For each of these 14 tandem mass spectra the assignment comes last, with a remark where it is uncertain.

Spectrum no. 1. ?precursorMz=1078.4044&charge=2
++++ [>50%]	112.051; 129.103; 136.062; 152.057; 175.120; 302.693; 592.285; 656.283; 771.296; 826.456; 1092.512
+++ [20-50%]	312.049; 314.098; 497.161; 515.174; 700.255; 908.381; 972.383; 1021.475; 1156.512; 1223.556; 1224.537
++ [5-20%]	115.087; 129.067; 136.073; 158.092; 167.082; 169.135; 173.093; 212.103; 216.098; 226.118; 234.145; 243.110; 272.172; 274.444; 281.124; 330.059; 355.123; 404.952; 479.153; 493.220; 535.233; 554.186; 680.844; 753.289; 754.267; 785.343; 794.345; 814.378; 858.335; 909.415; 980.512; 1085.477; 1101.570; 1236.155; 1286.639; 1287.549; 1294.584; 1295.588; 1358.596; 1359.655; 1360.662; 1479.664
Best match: S[Phospho]EDGSGGQAMALNSDYGNM[Oxidation]R
Chance of being right: 0.75
Alternative assignments: SEDGS[Phospho]GGQAMALNSDYGNM[Oxidation]R (prob. 0.25)
Peak identities (top candidate):
- Y immonium, 136.073
- y1-NH3, 158.092
- y1, 175.120
- int(GGQ), 243.110
- b3-H3PO4, 314.098
- y4, 493.220
- b6-H3PO4, 515.174
- y5-CH4SO, 592.285
- y5, 656.283
- b8-H3PO4, 700.255
- y6-H2O, 753.289
- y6-NH3, 754.267
- y6, 771.296
- y7-CH4SO, 794.345
- y7, 858.335
- y8-CH4SO, 908.381
- y8, 972.383
- y9-CH4SO, 1021.475
- y9, 1085.477
- y10-CH4SO, 1092.512
- y10, 1156.512
- y11-CH4SO, 1223.556
- y11, 1287.549
- y12-CH4SO, 1294.584
- y12-CH4SO isotope, 1295.588
- y12, 1358.596
- y14-CH4SO, 1479.664

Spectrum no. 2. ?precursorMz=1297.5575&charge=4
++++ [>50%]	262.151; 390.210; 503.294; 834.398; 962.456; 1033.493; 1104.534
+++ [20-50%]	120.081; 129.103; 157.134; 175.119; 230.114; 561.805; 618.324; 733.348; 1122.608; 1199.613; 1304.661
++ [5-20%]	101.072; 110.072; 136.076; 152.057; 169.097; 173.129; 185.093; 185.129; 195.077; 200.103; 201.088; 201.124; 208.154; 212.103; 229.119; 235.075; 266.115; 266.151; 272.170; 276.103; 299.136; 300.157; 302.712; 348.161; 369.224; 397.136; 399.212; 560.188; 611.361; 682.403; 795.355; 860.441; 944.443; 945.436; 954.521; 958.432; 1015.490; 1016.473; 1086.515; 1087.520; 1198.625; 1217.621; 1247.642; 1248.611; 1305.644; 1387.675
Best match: not identified

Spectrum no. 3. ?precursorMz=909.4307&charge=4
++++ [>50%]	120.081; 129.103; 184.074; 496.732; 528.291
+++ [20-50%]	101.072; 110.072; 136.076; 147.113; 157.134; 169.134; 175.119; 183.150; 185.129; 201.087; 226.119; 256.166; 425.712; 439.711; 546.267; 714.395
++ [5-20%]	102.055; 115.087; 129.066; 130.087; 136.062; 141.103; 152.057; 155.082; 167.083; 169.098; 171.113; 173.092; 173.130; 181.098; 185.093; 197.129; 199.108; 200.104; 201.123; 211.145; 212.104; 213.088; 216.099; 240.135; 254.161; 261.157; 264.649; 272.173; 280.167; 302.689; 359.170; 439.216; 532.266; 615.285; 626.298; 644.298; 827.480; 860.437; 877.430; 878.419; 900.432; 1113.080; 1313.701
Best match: no reliable match

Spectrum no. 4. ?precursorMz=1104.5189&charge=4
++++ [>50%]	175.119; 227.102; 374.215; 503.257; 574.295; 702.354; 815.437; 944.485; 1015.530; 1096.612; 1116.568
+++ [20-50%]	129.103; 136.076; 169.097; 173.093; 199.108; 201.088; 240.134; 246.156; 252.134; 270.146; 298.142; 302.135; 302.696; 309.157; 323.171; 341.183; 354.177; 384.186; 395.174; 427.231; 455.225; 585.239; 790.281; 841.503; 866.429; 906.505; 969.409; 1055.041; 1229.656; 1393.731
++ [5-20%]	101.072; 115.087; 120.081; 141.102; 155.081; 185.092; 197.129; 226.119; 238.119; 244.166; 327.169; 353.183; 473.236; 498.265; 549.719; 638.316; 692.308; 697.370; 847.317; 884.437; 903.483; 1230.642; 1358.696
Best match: no peptide assigned

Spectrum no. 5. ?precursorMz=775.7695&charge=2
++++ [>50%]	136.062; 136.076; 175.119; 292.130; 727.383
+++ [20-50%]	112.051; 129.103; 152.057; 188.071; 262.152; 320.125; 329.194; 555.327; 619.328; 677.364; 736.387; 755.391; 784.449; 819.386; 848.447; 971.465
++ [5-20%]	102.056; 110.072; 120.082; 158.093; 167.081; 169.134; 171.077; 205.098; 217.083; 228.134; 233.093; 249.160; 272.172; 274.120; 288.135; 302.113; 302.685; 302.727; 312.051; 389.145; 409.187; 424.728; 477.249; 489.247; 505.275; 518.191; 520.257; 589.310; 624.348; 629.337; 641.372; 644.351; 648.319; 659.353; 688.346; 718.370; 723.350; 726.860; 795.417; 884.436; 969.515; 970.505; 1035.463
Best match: SS[Phospho]YSEMS[Phospho]PLM[Oxidation]SR
Chance of being right: 0.50
Alternative assignments: S[Phospho]SYSEMS[Phospho]PLM[Oxidation]SR (prob. 0.45)
Peak identities (top candidate):
- E immonium, 102.056
- Y immonium, 136.076
- y1-NH3, 158.093
- y1, 175.119
- y2, 262.152
- b3-H3PO4, 320.125
- y3, 409.187
- y5-CH4SO, 555.327
- y5, 619.328
- y6-H3PO4, 688.346
- y7-H3PO4, 819.386
- y9-H3PO4, 1035.463

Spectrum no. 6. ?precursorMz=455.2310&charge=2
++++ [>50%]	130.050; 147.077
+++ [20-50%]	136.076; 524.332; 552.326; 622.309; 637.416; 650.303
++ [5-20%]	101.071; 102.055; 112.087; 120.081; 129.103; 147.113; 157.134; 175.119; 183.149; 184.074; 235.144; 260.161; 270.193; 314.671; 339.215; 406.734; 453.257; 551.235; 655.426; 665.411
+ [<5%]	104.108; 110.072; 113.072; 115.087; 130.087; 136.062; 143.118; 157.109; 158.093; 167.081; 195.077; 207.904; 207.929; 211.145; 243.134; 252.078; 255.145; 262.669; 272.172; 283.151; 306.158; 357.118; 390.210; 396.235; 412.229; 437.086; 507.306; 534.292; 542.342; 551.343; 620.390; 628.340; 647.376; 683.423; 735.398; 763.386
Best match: no reliable match

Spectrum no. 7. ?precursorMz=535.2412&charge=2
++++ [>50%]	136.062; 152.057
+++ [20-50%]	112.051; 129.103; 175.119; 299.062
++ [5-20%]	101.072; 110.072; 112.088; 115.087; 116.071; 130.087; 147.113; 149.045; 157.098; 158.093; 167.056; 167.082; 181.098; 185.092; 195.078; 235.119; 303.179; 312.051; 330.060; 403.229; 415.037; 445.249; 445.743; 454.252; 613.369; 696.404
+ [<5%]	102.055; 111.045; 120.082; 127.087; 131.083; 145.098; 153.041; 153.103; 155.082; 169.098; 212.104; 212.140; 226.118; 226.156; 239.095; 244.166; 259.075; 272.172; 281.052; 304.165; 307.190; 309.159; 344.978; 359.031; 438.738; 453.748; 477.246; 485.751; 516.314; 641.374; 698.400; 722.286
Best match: QM[Oxidation]T[Phospho]PIVER
Chance of being right: 0.99
Alternative assignments: none
Modifications: oxidation on M2 and phosphorylation on T3
Calculated mass: 1068.4675 Da
Precursor error: +0.3 ppm
Matched intensity: 18%
Backbone bonds with an ion: 5 of 7
Peak identities:
- a1, 101.072
- E immonium, 102.055
- R-NH3 immonium, 112.088
- y1-NH3, 158.093
- y1, 175.119
- b2-CH4SO, 212.104
- b2-NH3, 259.075
- y2, 304.165
- y5^2, 307.190
- y3, 403.229
- y4, 516.314
- y5, 613.369
- y6-H3PO4, 696.404

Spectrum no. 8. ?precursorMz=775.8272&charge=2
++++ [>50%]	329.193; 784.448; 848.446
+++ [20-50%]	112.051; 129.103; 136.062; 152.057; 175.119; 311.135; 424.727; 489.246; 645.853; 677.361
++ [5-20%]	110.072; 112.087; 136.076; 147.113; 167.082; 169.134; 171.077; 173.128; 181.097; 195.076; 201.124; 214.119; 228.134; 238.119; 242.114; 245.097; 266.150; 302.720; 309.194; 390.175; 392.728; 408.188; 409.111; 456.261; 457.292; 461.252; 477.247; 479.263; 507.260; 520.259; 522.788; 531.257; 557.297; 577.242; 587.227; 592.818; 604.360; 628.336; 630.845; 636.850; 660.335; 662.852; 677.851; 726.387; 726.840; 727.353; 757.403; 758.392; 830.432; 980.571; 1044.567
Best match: ST[Phospho]AS[Phospho]PVPM[Oxidation]FKPGR
Chance of being right: 0.65
Alternative assignments: S[Phospho]TAS[Phospho]PVPM[Oxidation]FKPGR (prob. 0.35)
Peak identities (top candidate):
- R-NH3 immonium, 112.087
- b2-H3PO4, 171.077
- y1, 175.119
- b3-H3PO4, 242.114
- y3, 329.193
- y7-CH4SO^2, 392.728
- b4-H3PO4, 409.111
- y7^2, 424.727
- y4, 457.292
- int(PM[Oxidation]FK), 520.259
- y9^2, 522.788
- y10-H3PO4^2, 557.297
- y11-H3PO4^2, 592.818
- y5, 604.360
- precursor-H3PO4^2, 726.840
- precursor-H3PO4^2 isotope, 727.353
- y7-CH4SO, 784.448
- y7, 848.446
- y9-CH4SO, 980.571
- y9, 1044.567

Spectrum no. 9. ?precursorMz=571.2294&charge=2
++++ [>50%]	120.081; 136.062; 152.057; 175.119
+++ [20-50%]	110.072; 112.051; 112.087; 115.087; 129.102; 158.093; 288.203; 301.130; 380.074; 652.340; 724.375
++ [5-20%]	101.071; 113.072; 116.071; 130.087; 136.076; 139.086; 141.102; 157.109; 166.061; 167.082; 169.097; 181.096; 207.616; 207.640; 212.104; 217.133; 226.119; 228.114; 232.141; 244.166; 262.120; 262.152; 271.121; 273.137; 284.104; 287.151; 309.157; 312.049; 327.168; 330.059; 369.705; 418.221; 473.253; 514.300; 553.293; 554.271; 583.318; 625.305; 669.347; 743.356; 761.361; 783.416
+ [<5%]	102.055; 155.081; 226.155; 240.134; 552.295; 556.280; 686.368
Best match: YHC[Carbamidomethyl]S[Phospho]PELR
Chance of being right: 0.99
Alternative assignments: none
Modifications: carbamidomethylation on C3 and phosphorylation on S4
Calculated mass: 1140.4423 Da
Precursor error: +1.7 ppm
Matched intensity: 29%
Backbone bonds with an ion: 4 of 7
Peak identities:
- E immonium, 102.055
- H immonium, 110.072
- R-NH3 immonium, 112.087
- Y immonium, 136.076
- y1-H2O, 157.109
- y1-NH3, 158.093
- y1, 175.119
- a2, 273.137
- y2, 288.203
- b2, 301.130
- y4, 514.300
- y5-H3PO4, 583.318
- y6-H3PO4, 743.356

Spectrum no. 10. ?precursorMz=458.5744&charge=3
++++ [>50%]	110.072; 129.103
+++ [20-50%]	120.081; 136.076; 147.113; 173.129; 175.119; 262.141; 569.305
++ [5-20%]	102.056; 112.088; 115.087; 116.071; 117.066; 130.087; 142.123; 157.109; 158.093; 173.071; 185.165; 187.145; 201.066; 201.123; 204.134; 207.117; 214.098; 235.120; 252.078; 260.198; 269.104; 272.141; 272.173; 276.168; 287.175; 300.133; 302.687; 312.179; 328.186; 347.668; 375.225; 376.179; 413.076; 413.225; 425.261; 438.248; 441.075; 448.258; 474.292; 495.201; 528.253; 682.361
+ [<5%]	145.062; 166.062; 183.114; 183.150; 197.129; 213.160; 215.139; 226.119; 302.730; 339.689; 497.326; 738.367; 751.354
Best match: none found

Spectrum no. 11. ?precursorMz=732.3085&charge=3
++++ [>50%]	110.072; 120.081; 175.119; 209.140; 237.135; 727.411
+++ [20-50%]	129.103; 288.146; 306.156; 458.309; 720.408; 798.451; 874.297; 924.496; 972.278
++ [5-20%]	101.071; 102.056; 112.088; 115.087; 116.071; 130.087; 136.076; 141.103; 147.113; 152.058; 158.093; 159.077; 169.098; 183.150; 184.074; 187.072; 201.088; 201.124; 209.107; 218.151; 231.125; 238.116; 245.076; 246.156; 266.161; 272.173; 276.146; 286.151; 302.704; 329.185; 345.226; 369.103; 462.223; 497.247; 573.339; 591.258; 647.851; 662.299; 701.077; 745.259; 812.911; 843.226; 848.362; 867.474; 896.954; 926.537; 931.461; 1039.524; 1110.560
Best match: RES[Phospho]C[Carbamidomethyl]DDEIADGFFDLVAR
Chance of being right: 0.99
Alternative assignments: none
Modifications: phosphorylation on S3 and carbamidomethylation on C4
Calculated mass: 2193.9038 Da
Precursor error: -0.1 ppm
Matched intensity: 35%
Backbone bonds with an ion: 12 of 17
Peak identities:
- E immonium, 102.056
- R-NH3 immonium, 112.088
- F immonium, 120.081
- y1-NH3, 158.093
- y1, 175.119
- y2, 246.156
- b2, 286.151
- y3, 345.226
- y4, 458.309
- y5, 573.339
- y6, 720.408
- b6-H3PO4, 745.259
- y7, 867.474
- b7-H3PO4, 874.297
- y8, 924.496
- b7, 972.278
- y9, 1039.524
- y10, 1110.560

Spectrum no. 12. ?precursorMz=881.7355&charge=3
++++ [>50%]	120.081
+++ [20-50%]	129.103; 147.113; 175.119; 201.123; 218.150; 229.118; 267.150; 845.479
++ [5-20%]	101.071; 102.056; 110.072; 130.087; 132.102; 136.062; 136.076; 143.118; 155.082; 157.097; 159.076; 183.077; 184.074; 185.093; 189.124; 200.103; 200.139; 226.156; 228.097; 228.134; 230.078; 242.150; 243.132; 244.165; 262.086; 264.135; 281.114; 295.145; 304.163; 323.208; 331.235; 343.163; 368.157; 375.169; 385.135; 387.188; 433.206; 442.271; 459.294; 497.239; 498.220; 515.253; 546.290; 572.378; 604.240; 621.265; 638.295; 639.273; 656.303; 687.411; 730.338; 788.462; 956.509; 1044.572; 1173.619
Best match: ASS[Phospho]SANGVM[Oxidation]NINDLEAQGTDLQIAK
Chance of being right: 0.50
Alternative assignments: ASSS[Phospho]ANGVM[Oxidation]NINDLEAQGTDLQIAK (prob. 0.40); AS[Phospho]SSANGVM[Oxidation]NINDLEAQGTDLQIAK (prob. 0.10)
Peak identities (top candidate):
- Q immonium, 101.071
- E immonium, 102.056
- y1-H2O, 129.103
- y1-NH3, 130.087
- y1, 147.113
- b2, 159.076
- y2-H2O, 200.139
- y2-NH3, 201.123
- y2, 218.150
- b3-H3PO4, 228.097
- y3, 331.235
- int(IND), 343.163
- int(M[Oxidation]NI), 375.169
- int(GTDL), 387.188
- y4-NH3, 442.271
- y4, 459.294
- y5, 572.378
- b8-H3PO4, 656.303
- y6, 687.411
- y7, 788.462
- y8, 845.479
- y9-NH3, 956.509
- y10, 1044.572
- y11, 1173.619

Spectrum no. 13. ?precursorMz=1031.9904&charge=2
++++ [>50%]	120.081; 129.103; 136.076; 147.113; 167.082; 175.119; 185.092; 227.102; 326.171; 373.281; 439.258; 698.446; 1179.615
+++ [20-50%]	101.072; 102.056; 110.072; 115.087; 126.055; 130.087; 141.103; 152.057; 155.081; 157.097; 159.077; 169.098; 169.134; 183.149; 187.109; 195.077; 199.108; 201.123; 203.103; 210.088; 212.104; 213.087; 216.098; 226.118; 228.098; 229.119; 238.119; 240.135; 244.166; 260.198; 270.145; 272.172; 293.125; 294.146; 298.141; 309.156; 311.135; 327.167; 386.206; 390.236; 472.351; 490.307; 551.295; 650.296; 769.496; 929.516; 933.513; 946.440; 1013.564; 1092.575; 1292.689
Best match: VSTGS[Phospho]TGTISYC[Carbamidomethyl]APEVLIK
Chance of being right: 0.30
Alternative assignments: VSTGST[Phospho]GTISYC[Carbamidomethyl]APEVLIK (prob. 0.30); VS[Phospho]TGSTGTISYC[Carbamidomethyl]APEVLIK (prob. 0.20); VST[Phospho]GSTGTISYC[Carbamidomethyl]APEVLIK (prob. 0.15)
Peak identities (top candidate):
- E immonium, 102.056
- y1-H2O, 129.103
- y1-NH3, 130.087
- Y immonium, 136.076
- y1, 147.113
- b2-H2O, 169.098
- b2, 187.109
- y2, 260.198
- b3-H2O, 270.145
- int(APE), 298.141
- int(PEV), 326.171
- b4-H2O, 327.167
- y3, 373.281
- int(PEVL), 439.258
- y4, 472.351
- y6, 698.446
- y8, 929.516
- y9, 1092.575
- y10, 1179.615
- y11, 1292.689

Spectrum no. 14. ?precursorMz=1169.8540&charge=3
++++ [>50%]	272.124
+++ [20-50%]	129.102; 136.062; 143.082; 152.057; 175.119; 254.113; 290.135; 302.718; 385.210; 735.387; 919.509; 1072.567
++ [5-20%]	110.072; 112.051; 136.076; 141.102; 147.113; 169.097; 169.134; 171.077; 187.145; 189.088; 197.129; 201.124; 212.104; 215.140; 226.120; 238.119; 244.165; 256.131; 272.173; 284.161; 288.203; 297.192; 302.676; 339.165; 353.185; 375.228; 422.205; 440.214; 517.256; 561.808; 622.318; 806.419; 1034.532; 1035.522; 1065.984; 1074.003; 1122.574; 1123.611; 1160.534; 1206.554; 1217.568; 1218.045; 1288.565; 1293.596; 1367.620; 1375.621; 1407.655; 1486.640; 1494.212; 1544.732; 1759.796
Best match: not identified

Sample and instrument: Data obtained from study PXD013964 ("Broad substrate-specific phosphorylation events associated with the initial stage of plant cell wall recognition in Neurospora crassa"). Species sampled: Neurospora crassa. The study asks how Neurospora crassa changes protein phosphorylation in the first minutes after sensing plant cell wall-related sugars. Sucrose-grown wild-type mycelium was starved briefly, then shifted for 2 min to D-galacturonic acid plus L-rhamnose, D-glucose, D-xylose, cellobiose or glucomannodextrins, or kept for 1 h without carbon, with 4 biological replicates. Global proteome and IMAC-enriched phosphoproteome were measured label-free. MS/MS acquired on Q Exactive.